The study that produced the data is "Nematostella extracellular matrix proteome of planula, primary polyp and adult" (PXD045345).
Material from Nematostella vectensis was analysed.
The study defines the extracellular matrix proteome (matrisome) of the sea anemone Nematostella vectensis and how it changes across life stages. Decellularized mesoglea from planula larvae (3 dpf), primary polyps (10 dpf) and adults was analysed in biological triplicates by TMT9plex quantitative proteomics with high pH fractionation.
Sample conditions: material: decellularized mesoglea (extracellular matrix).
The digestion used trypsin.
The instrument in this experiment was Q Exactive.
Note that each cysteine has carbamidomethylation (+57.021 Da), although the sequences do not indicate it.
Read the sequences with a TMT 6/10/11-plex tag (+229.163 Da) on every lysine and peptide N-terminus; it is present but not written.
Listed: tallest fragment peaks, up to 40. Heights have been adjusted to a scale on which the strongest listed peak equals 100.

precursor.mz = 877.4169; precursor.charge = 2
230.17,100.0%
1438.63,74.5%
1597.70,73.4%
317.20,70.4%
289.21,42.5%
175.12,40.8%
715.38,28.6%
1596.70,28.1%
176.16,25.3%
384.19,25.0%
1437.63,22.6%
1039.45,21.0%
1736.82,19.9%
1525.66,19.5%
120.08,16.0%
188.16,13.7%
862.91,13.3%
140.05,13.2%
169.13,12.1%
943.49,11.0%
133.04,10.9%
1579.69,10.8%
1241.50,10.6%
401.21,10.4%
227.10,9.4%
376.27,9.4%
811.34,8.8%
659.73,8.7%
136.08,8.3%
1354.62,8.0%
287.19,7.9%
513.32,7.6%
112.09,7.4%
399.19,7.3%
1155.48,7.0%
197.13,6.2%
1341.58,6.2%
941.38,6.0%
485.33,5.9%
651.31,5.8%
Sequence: SPVSDVECYSPER
Confidence in the match: 0.99
Precursor error: +0.1 ppm
Intensity explained: 53%
Cleavages seen: 7 of 12
Organism: Nematostella vectensis
Measured neutral mass: 1752.819 Da
Order not fixed by the main ion series: P2-V3, S4-D5, V6-E7, Y9-S10, P11-E12
Fragment annotation: 112.09 immonium R-17, 133.04 immonium C(cam), 136.08 immonium Y, 175.12 y1, 230.17 whole tag, 289.21 a1, 317.20 b1, 384.19 y3-17, 399.19 internal PVSD, 401.21 y3, 485.33 a3, 513.32 b3, 651.31 y5, 715.38 b5, 811.34 y6, 943.49 b7, 1039.45 y8, 1241.50 y10, 1437.63 y12